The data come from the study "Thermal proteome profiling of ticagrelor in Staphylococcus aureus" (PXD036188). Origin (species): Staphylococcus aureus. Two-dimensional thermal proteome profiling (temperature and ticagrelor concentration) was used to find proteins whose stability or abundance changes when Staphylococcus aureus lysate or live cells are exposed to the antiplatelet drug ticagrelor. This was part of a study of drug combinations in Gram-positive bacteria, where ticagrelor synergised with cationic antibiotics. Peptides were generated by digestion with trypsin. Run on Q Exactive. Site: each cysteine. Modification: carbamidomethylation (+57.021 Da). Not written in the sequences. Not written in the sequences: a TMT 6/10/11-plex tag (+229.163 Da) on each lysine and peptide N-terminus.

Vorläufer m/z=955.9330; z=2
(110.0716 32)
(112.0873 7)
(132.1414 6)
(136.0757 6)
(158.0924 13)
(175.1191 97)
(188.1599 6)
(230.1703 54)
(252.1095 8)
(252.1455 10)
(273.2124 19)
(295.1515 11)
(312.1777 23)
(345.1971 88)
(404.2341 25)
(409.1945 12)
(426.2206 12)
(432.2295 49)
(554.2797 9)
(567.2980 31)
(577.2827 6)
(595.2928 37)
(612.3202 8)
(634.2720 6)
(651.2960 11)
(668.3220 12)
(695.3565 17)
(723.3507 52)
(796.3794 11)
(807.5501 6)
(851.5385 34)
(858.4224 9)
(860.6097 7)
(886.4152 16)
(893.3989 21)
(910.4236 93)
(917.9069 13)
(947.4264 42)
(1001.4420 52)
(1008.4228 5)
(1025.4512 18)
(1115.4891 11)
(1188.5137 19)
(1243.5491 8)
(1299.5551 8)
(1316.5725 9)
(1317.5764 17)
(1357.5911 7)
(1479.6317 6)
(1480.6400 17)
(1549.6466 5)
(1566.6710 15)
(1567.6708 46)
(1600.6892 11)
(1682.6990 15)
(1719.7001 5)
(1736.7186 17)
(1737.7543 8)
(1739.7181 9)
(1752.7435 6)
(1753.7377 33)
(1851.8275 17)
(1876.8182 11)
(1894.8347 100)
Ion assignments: 175.1191 y1+ +R | 312.1777 y2+ +H | 426.2206 y3+ +N | 554.2797 y4+ +Q | 668.3220 y5+ +N | 796.3794 y6+ +Q | 910.4236 y7+ +N | 1025.4512 y8+ +D | 1188.5137 y9+ +Y | 1316.5725 y10+ +Q | 1479.6317 y11+ +Y | 1566.6710 y12+ +S | 345.1971 b1+ +D | 432.2295 b2+ +S | 595.2928 b3+ +Y | 723.3507 b4+ +Q | 886.4152 b5+ +Y | 1001.4420 b6+ +D | 1115.4891 b7+ +N | 1243.5491 b8+ +Q | 1357.5911 b9+ +N | 158.0924 y1-NH3+ | 295.1515 y2-NH3+ | 409.1945 y3-NH3+ | 651.2960 y5-NH3+ | 893.3989 y7-NH3+ | 1008.4228 y8-NH3+ | 1299.5551 y10-NH3+ | 1549.6466 y12-NH3+ | 577.2827 b3-H2O+ | 404.2341 a2+ | 567.2980 a3+ | 695.3565 a4+ | 858.4224 a5+ | 947.4264 prec-NH3++ | 252.1095 internal NH | 110.0716 imm H | 112.0873 imm R-NH3 | 136.0757 imm Y | 230.1703 tag ion
Possible peptides: {"DSYQYDNQNQNHR": "firm"}
PTMs: only the fixed ones
Elemental formula: C76[13C]4H116N25[15N]O29
Monoisotopic mass: 1909.8506 Da
Precursor error: +0.4 ppm
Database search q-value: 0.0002
Neutral mass: 1909.851 Da
Order not fixed by the main ion series: none